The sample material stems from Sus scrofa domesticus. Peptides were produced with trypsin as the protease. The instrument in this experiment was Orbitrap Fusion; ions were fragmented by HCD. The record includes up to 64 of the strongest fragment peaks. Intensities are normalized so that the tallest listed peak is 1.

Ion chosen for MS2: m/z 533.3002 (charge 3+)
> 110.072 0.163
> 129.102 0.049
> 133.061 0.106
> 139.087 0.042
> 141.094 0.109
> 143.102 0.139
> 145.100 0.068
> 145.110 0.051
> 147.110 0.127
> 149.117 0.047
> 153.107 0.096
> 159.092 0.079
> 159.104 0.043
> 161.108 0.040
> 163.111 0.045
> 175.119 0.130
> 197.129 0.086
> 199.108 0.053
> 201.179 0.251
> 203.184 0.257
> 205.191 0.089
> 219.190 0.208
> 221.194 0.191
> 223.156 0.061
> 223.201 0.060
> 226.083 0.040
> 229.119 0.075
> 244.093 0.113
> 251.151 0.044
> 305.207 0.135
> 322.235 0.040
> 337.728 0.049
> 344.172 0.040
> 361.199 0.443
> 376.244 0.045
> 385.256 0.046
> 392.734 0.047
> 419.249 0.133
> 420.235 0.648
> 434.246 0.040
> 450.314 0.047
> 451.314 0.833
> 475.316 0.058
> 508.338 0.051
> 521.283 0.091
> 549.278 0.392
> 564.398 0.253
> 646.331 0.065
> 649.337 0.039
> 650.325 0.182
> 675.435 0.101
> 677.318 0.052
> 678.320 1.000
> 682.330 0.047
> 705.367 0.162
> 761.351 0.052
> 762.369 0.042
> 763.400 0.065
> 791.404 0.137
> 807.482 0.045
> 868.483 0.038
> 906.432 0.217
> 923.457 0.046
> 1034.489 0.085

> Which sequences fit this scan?
[iTRAQ8plex]-DEEIDQLK[iTRAQ8plex] - high

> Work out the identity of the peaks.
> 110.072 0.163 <unassigned>
> 129.102 0.049 <unassigned>
> 133.061 0.106 <unassigned>
> 139.087 0.042 <unassigned>
> 141.094 0.109 <unassigned>
> 143.102 0.139 <unassigned>
> 145.100 0.068 <unassigned>
> 145.110 0.051 <unassigned>
> 147.110 0.127 <unassigned>
> 149.117 0.047 <unassigned>
> 153.107 0.096 <unassigned>
> 159.092 0.079 <unassigned>
> 159.104 0.043 <unassigned>
> 161.108 0.040 <unassigned>
> 163.111 0.045 <unassigned>
> 175.119 0.130 <unassigned>
> 197.129 0.086 <unassigned>
> 199.108 0.053 <unassigned>
> 201.179 0.251 <unassigned>
> 203.184 0.257 <unassigned>
> 205.191 0.089 <unassigned>
> 219.190 0.208 <unassigned>
> 221.194 0.191 <unassigned>
> 223.156 0.061 <unassigned>
> 223.201 0.060 <unassigned>
> 226.083 0.040 <unassigned>
> 229.119 0.075 <int ID>
> 244.093 0.113 <int DQ>
> 251.151 0.044 <unassigned>
> 305.207 0.135 <unassigned>
> 322.235 0.040 <unassigned>
> 337.728 0.049 <unassigned>
> 344.172 0.040 <unassigned>
> 361.199 0.443 <unassigned>
> 376.244 0.045 <unassigned>
> 385.256 0.046 <unassigned>
> 392.734 0.047 <unassigned>
> 419.249 0.133 <unassigned>
> 420.235 0.648 <b1>
> 434.246 0.040 <unassigned>
> 450.314 0.047 <unassigned>
> 451.314 0.833 <y1>
> 475.316 0.058 <unassigned>
> 508.338 0.051 <unassigned>
> 521.283 0.091 <a2>
> 549.278 0.392 <b2>
> 564.398 0.253 <y2>
> 646.331 0.065 <unassigned>
> 649.337 0.039 <unassigned>
> 650.325 0.182 <a3>
> 675.435 0.101 <y3-NH3>
> 677.318 0.052 <unassigned>
> 678.320 1.000 <b3>
> 682.330 0.047 <unassigned>
> 705.367 0.162 <unassigned>
> 761.351 0.052 <unassigned>
> 762.369 0.042 <unassigned>
> 763.400 0.065 <unassigned>
> 791.404 0.137 <b4>
> 807.482 0.045 <y4>
> 868.483 0.038 <unassigned>
> 906.432 0.217 <b5>
> 923.457 0.046 <unassigned>
> 1034.489 0.085 <b6>